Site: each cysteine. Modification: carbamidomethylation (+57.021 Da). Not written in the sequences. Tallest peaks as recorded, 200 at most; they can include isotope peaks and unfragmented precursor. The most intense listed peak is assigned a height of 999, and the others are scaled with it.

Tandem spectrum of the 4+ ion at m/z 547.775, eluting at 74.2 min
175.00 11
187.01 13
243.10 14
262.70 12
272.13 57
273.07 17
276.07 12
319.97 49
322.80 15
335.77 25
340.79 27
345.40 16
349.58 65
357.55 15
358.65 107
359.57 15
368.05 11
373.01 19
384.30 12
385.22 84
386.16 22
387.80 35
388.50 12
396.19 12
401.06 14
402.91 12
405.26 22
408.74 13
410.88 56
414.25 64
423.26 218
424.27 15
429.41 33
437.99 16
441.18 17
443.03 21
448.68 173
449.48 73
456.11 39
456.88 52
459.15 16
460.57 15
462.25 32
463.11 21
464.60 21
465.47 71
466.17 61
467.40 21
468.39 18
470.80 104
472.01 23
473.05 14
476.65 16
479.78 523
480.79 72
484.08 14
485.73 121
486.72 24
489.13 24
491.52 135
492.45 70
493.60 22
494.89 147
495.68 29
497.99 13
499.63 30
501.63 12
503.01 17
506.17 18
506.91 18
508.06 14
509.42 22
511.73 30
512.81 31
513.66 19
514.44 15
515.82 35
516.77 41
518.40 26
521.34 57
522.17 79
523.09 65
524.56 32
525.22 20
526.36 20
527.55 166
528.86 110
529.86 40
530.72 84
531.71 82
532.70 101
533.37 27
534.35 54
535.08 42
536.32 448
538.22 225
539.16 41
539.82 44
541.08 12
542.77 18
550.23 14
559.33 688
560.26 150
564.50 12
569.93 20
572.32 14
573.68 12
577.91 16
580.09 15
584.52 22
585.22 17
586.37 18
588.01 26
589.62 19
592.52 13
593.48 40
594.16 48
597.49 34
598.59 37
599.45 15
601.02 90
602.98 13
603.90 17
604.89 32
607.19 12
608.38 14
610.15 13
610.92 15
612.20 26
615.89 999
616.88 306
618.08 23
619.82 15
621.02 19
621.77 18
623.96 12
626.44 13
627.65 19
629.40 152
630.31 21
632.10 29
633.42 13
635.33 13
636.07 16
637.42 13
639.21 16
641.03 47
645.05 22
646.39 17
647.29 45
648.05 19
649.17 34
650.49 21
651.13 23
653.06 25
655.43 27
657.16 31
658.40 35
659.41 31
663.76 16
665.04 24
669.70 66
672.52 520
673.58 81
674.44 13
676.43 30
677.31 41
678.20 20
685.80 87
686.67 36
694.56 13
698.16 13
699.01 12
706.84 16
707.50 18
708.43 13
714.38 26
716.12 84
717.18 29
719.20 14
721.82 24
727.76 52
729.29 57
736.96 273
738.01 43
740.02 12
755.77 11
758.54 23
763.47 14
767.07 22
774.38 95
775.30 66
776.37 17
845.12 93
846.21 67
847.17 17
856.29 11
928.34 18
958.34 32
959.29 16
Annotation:
494.89: y8(2+)
559.33: y9(2+) +E
615.89: y10(2+) +I
672.52: y11(2+) +L
448.68: y11(3+)
736.96: y12(2+) +E
716.12: b7
358.65: b7(2+)
845.12: b8 +E
423.26: b8(2+)
958.34: b9 +L
479.78: b9(2+)
536.32: b10(2+) +I
601.02: b11(2+) +E
470.80: b9-18(2+)
527.55: b10-18(2+)
717.18: b7 13C
959.29: b9 13C
ID: GHYTEGAELIENVMDVVRR
Chance of being right: 0.99
Mods: none
Chemical formula: C93H150N28O31S
Theoretical neutral mass: 2187.0743 Da
Matched intensity: 43%
Measured neutral mass: 2187.071 Da

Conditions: Digest: trypsin. Peptide fragmentation: CID. MS2 resolution: low (0.5 m/z tolerance).